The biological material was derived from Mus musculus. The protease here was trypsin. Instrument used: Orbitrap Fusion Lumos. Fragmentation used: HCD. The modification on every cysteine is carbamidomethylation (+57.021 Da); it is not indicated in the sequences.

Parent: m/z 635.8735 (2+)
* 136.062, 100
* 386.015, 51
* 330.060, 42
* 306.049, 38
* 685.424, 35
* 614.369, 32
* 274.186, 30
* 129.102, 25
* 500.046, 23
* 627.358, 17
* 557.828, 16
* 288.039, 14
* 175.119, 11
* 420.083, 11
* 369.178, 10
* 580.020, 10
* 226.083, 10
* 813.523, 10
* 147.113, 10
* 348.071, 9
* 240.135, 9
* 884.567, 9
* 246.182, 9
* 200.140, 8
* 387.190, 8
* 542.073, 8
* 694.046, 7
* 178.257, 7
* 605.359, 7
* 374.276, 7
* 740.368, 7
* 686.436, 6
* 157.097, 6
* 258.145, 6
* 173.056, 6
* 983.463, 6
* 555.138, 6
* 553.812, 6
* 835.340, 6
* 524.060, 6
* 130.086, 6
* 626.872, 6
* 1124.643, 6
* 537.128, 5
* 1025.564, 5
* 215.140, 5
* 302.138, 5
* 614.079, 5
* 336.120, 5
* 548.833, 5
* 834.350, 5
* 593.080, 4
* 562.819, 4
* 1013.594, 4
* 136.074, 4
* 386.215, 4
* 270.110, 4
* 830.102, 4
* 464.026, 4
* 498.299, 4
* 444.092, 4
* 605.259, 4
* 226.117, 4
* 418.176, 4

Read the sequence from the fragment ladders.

The 2+ precursor ion, m/z 635.8735, has neutral mass 1269.732 Da.

y fragments, read from the C-terminus, starting with one water and one proton (19.018):
y1 147.113: +128.095 = K
y2 246.182: +99.069 = V
y3 374.276: +128.094 = K
y? 685.424: +311.148 = a stretch of undetermined residues
y? 813.523: +128.099 = K
y? 884.567: +71.044 = A
y? 1013.594: +129.027 = E
Delta mass, final y ion to intact peptide (MH+): 257.15 = perhaps E + K, or R + T (order unknown)

From the N-terminus, the b series, with one proton (1.007) as its origin:
b? 157.097: +156.090 = perhaps R, or G + V (order unknown)
b? 258.145: +101.048 = T
b? 387.190: +129.045 = E
b? 1025.564: +638.374 = a stretch of undetermined residues
b? 1124.643: +99.079 = V
Last b ion to whole peptide (MH+, less water): 128.09 = K

Putting the steps together: [156.090]TEAK[311.148]KVK. This is not a full sequence.

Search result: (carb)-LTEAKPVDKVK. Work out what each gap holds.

156.090: (carb)-L, 156.090 by calculation
311.148: PVD, 311.148 by calculation
Peptide mass: 1269.729 Da (calculated).

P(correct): 85%
Marked peaks: a1 at 129.102; y1-NH3 at 130.086; y1 at 147.113; b1 at 157.097; b2-H2O at 240.135; y2 at 246.182; b2 at 258.145; int. TEA at 302.138; b3-H2O at 369.178; y3 at 374.276; b3 at 387.190; y9-H2O²⁺ at 498.299; b10-H2O²⁺ at 553.812; y10²⁺ at 557.828; b10²⁺ at 562.819; p-H2O²⁺ at 626.872; p-NH3²⁺ at 627.358; y6 at 685.424; y7 at 813.523; y8 at 884.567; y9 at 1013.594; b9 at 1025.564; b10 at 1124.643